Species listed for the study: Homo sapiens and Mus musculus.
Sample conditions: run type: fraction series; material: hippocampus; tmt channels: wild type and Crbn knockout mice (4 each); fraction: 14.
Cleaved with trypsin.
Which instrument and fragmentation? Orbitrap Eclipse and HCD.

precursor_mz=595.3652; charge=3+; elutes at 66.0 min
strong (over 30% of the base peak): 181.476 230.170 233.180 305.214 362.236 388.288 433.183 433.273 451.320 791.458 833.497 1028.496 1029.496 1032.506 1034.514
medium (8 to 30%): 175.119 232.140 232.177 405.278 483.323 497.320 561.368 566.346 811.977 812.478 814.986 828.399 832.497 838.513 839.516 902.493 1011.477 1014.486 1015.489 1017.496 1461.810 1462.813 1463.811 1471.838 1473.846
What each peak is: cleaved tag = 305.214 | a1 = 405.278 | b1 = 433.273 | y1 = 451.320 | b3++ = 497.320 | y2 = 566.346 | y4 = 791.458 | y5-NH3 = 902.493
Candidate: [+304.2071]-QK[+304.2071]QPQDK[+304.2071] [highly likely, 95%]
Modifications: a TMTpro tag on the N-terminus, a TMTpro tag on K2 and a TMTpro tag on K7; Molecular formula: C60[13C]21H137N15[15N]6O22; Monoisotopic mass: 1783.0774 Da; Intensity explained: 24%; Backbone bonds with an ion: 4 of 6; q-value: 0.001; From protein: Ankyrin-2 (Ank2, Q8C8R3); Protein's organism: Mus musculus